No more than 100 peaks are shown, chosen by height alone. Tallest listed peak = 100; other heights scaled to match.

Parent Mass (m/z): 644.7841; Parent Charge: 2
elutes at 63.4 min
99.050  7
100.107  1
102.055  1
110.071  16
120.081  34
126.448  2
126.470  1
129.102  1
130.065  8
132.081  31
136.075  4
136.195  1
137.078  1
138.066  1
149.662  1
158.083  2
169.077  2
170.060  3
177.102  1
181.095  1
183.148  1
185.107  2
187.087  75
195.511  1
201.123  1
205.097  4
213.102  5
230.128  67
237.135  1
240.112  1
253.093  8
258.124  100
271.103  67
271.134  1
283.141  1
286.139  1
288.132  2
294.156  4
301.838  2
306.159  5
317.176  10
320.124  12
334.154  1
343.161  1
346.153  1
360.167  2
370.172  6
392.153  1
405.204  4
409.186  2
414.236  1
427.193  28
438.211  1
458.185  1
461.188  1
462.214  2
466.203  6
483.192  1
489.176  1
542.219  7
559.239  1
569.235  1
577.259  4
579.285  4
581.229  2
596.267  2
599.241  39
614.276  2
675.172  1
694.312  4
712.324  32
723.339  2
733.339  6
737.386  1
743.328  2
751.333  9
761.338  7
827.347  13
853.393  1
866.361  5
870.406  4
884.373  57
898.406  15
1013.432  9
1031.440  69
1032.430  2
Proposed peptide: AWFGDLGDGVHD
Certainty: confident
Theoretical neutral mass: 1287.5520 Da | Share of listed intensity explained: 70% | Cleavages seen: 9 of 11 | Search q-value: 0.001 | Source protein: General stress protein FMN-binding split barrel domain-containing protein (SMACR_00802, A0A8S8ZZU6) | Residues: 187-198 | Protein's organism: Sordaria macrospora | Neutral mass: 1287.554 Da | Specificity: one end was not made by the enzyme | Residues whose order the peaks leave open: A1-W2, H11-D12
Annotation:
110.071 imm. H
120.081 imm. F
177.102 int. FG-CO
205.097 int. FG
230.128 a(2)+
237.135 int. VH
240.112 b(2)-H2O+
253.093 y(2)-H2O+
258.124 b(2)+
271.103 y(2)+
286.139 int. GDL
294.156 int. GVH
306.159 int. WF-CO
320.124 int. FGD
334.154 int. WF
343.161 int. GDLG
370.172 y(3)+
409.186 y(4)-H2O+
427.193 y(4)+
462.214 b(4)+
542.219 y(5)+
581.229 y(6)-H2O+
599.241 y(6)+
694.312 y(7)-H2O+
712.324 y(7)+
827.347 y(8)+
866.361 y(9)-H2O+
884.373 y(9)+
1013.432 y(10)-H2O+
1031.440 y(10)+

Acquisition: The sample is from Sordaria macrospora. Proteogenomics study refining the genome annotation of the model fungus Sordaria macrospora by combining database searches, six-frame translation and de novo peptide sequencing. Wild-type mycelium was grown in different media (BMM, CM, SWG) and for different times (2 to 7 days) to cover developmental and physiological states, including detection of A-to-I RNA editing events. Recorded for this sample: strain: R19027 (wild type); genotype: wild type; genome: PRJNA391581; material: mycelium; time: 7 days; medium: BMM liquid medium; method: trypsin digestion, pH 8. Protease for the digest: trypsin.